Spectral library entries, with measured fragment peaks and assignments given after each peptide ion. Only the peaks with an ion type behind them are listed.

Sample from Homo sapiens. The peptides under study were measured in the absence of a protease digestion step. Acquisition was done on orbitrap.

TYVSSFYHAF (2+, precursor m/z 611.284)
110.07|115 immonium H
120.08|250 immonium F
136.08|196 immonium Y
166.09|49 y(1)+
187.11|13 internal VS
209.10|57 internal HA
237.12|999 y(2)+
265.12|325 b(2)+
301.13|42 internal YH
364.19|13 b(3)+
372.16|21 internal YHA
374.18|162 y(3)+
448.20|16 internal FYH
535.23|15 internal SFYH
537.24|49 y(4)+
684.31|17 y(5)+
840.36|13 y(7)-H2O+
858.38|231 y(7)+
957.45|163 y(8)+
Est. probability: 0.99